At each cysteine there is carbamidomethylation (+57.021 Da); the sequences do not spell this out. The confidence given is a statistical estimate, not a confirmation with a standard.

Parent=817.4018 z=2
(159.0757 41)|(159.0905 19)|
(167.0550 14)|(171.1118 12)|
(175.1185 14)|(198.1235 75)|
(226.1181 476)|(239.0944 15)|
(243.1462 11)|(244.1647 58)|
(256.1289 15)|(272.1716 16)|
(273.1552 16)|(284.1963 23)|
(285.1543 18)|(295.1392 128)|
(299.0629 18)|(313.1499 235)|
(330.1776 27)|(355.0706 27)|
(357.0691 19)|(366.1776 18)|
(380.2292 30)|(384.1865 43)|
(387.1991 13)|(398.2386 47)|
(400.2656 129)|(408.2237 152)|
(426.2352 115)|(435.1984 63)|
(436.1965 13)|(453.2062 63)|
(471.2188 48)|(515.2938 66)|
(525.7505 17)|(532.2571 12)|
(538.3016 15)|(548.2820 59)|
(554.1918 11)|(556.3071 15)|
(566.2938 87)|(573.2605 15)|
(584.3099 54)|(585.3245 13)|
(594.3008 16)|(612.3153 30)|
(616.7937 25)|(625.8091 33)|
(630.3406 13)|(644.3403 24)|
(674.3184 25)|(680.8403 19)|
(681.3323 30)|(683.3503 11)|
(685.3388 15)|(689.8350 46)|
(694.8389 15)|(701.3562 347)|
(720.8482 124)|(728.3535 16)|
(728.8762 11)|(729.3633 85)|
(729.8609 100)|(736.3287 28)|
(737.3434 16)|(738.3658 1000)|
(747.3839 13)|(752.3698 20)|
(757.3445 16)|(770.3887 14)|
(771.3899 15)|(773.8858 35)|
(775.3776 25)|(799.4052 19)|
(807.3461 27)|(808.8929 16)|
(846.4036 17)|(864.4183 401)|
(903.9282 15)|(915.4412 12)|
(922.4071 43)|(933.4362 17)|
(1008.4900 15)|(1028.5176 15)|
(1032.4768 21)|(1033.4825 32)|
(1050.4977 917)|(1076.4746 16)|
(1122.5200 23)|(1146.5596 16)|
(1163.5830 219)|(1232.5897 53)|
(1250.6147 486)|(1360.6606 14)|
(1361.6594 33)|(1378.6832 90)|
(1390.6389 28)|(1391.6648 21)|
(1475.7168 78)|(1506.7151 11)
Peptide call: SAPQSIWYGEDRPK
ID confidence: 99%
Formula: C73H108N20O23
Calculated monoisotopic mass: 1632.7896 Da
Error: -0.4 ppm
Matched intensity: 83%
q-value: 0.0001
Neutral mass: 1632.789 Da
Stretches of unproven order: P13-K14
Annotated peaks:
159.0757 b2+
159.0905 immonium W
198.1235 internal PQ-CO
226.1181 internal PQ
244.1647 y2+
256.1289 b3+
295.1392 internal PQS-H2O
313.1499 internal PQS
366.1776 b4-H2O+
384.1865 b4+
387.1991 internal SIW
400.2656 y3+
426.2352 internal PQSI
453.2062 b5-H2O+
471.2188 b5+
515.2938 y4+
525.7505 y8++
556.3071 a6+
566.2938 b6-H2O+
584.3099 b6+
612.3153 internal PQSIW
625.8091 y10++
644.3403 y5+
680.8403 y11-H2O++
681.3323 y11-NH3++
683.3503 y6-H2O+
689.8350 y11++
701.3562 y6+
729.3633 y12-H2O++
729.8609 y12-NH3++
738.3658 y12++
752.3698 b7-H2O+
770.3887 b7+
773.8858 y13++
775.3776 internal PQSIWY
808.8929 prec-NH3++
846.4036 y7-H2O+
864.4183 y7+
915.4412 b8-H2O+
933.4362 b8+
1032.4768 y8-H2O+
1033.4825 y8-NH3+
1050.4977 y8+
1146.5596 y9-NH3+
1163.5830 y9+
1232.5897 y10-H2O+
1250.6147 y10+
1360.6606 y11-H2O+
1361.6594 y11-NH3+
1378.6832 y11+
1390.6389 b12+
1475.7168 y12+

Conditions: Origin (species): Nicotiana benthamiana. Experimental condition: material: leaf; treatment: biotin labelling; time: 2 h; extract: streptavidin enrichment of biotinylated proteins. Proteolysis was carried out with trypsin. The fragmentation method was HCD, and the measurements were made on Q Exactive.